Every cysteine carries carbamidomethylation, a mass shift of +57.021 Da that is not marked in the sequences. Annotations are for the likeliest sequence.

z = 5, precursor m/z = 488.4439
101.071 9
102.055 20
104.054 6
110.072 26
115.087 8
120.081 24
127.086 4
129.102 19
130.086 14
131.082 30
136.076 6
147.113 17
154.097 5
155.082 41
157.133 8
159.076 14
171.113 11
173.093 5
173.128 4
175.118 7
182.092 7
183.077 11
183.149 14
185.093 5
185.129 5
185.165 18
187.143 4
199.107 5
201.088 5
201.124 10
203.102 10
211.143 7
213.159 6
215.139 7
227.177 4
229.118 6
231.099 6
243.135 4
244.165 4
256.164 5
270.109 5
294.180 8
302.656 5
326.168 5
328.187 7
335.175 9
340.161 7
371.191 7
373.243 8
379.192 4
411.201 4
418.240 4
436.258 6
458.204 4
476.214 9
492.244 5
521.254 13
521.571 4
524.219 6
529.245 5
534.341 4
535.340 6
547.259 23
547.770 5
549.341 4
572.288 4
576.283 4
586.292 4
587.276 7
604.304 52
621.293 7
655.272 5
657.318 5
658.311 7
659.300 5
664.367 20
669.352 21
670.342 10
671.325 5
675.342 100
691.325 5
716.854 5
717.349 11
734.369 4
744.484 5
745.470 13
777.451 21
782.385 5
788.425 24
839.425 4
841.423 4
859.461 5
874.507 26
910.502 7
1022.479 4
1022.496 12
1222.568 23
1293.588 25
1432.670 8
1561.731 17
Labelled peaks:
| m/z | ion |
|---|---|
| 147.113 | y1 |
| 418.240 | y3 |
| 604.304 | y5 |
| 302.656 | y5²⁺ |
| 675.342 | y6 |
| 788.425 | y7 |
| 859.461 | y8 |
| 129.102 | y1-H2O |
| 130.086 | y1-NH3 |
| 586.292 | y5-H2O |
| 587.276 | y5-NH3 |
| 658.311 | y6-NH3 |
| 182.092 | b2-H2O |
| 183.077 | b2-NH3 |
| 270.109 | b3-NH3 |
| 340.161 | b4-H2O |
| 411.201 | b5-H2O |
| 655.272 | b7-H2O |
| 1432.670 | b13-H2O |
| 1561.731 | b14-H2O |
| 101.071 | a1 |
| 256.164 | ALA internal |
| 371.191 | LAGE internal |
| 102.055 | immonium E |
| 110.072 | immonium H |
Candidate: QASAAEDHIRELEEALAGERDK
Assignment confidence: strong, 90%
Close rivals: n/a
Modified residues: none
Backbone bonds with an ion: 6 of 21
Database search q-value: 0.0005
Protein's organism: Rattus norvegicus

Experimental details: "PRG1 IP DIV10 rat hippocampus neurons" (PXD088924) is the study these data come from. The sample was taken from Rattus norvegicus. Protein cleavage by trypsin. Measurements were performed with Q Exactive HF-X as the instrument. These are deconvoluted peaks, so an ion of higher charge, the precursor included, can appear at its 1+ m/z.